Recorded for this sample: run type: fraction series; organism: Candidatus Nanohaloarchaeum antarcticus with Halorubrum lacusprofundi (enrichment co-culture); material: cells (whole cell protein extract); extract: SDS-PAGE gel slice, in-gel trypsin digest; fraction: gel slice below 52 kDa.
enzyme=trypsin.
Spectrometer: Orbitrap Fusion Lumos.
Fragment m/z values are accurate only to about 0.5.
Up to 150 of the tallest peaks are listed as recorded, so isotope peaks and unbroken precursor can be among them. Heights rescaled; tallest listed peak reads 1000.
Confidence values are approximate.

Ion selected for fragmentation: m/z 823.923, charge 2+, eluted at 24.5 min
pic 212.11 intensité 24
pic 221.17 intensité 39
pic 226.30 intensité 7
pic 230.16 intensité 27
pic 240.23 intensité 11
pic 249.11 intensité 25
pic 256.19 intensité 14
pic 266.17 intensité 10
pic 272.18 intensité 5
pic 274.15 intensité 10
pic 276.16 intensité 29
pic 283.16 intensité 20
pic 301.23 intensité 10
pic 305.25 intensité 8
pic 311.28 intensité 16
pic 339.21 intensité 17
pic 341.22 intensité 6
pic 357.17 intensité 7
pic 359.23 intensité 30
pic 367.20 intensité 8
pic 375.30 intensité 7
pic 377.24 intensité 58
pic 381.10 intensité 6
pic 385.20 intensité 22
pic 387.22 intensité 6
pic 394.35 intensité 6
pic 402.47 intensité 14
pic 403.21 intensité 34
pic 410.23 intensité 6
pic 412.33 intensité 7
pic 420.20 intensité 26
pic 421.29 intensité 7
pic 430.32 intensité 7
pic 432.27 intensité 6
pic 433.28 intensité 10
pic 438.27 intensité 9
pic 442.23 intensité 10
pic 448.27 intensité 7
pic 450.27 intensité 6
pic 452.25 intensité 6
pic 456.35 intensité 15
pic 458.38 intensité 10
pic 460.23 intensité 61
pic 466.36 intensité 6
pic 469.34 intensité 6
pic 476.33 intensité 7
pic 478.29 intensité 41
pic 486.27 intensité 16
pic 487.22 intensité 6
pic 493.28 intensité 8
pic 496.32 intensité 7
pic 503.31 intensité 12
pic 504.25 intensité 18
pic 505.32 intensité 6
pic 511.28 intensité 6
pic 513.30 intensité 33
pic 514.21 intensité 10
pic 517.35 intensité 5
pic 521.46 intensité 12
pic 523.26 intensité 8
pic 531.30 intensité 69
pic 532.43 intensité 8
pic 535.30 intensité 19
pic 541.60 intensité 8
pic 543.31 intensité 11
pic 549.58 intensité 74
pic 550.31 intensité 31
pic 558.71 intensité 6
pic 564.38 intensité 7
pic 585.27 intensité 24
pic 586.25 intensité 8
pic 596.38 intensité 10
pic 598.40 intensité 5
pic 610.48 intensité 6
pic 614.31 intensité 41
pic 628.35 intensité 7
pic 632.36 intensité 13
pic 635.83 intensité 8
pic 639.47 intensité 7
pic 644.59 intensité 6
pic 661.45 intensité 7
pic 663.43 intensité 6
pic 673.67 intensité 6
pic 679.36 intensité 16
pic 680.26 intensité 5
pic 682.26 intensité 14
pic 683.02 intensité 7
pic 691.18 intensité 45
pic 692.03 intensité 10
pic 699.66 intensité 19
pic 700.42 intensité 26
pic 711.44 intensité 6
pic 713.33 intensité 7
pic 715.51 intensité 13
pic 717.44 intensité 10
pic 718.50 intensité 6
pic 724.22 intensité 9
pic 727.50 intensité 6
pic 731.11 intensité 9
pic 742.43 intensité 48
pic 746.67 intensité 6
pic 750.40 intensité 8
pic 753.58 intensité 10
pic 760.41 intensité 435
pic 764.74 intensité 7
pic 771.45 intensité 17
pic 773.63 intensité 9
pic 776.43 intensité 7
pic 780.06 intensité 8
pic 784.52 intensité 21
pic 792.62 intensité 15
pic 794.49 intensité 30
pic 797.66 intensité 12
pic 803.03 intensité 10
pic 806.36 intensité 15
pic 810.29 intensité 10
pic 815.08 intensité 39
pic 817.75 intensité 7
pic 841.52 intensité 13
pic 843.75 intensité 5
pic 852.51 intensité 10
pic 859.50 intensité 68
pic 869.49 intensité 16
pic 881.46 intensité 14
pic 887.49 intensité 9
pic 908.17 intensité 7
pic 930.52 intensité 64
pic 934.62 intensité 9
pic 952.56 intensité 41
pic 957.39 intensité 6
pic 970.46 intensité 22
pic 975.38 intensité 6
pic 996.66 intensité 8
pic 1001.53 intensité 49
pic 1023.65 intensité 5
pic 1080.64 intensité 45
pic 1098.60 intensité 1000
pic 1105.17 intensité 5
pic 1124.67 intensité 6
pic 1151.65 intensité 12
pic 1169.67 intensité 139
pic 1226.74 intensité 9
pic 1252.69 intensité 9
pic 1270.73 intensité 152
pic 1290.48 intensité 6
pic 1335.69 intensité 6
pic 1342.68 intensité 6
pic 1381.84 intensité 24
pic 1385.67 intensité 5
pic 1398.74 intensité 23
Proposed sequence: TFQTAPAAVPKDDSAK
Conf.: 99%
Peak identities: 420.20 y4, 760.41 y7, 930.52 y9, 1001.53 y10, 1098.60 y11, 1169.67 y12, 585.27 y12²⁺, 1270.73 y13, 1398.74 y14, 249.11 b2, 377.24 b3, 478.29 b4, 403.21 y4-NH3, 742.43 y7-H2O, 1080.64 y11-H2O, 1381.84 y14-NH3, 359.23 b3-H2O, 460.23 b4-H2O, 531.30 b5-H2O, 700.42 b7-NH3, 221.17 a2, 815.08 prec-H2O²⁺, 421.29 y4 iso1, 532.43 b5-H2O iso1